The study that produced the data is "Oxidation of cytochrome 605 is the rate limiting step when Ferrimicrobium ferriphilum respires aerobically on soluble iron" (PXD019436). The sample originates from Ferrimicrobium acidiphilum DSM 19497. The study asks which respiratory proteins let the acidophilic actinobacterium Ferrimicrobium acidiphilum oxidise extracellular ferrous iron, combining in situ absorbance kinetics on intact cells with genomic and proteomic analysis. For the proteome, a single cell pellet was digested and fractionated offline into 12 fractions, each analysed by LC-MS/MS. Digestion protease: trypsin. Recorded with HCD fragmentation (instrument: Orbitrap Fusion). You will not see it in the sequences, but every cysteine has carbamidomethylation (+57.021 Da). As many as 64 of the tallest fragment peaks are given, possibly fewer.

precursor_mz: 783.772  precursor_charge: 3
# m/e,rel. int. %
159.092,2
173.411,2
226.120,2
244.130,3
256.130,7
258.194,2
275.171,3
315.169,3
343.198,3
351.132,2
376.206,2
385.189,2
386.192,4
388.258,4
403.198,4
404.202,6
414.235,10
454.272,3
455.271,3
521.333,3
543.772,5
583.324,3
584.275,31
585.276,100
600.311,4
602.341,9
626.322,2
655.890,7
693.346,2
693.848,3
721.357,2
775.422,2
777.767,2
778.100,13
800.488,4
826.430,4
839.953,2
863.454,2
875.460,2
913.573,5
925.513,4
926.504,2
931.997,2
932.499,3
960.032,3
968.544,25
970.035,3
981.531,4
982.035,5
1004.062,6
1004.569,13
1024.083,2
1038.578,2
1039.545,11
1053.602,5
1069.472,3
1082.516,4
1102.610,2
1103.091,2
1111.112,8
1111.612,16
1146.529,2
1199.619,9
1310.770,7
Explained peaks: 226.120: b2-H2O; 244.130: b2; 256.130: internal-APS; 275.171: y2; 343.198: b3; 388.258: y3; 414.235: b4; 521.333: y9++; 655.890: y12++; 775.422: b15++; 777.767: precursor-H2O+++; 778.100: precursor-NH3+++; 800.488: y7; 826.430: b8; 875.460: b17++; 913.573: y8; 925.513: b9; 931.997: b18++; 932.499: b18++ M+1; 960.032: y18-NH3++; 968.544: y18++; 981.531: b19++; 982.035: b19++ M+1; 1004.062: y19++; 1004.569: y19++ M+1; 1039.545: b10; 1053.602: y20++; 1102.610: y21-NH3++; 1111.112: y21++; 1111.612: y21++ M+1; 1310.770: y12
Best candidate: KDVAPSEVVNPGDKIEALVLQK (prob. 99%)
Modified residues: none | Matched intensity: 45% | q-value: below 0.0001 | Taxon: Ferrimicrobium acidiphilum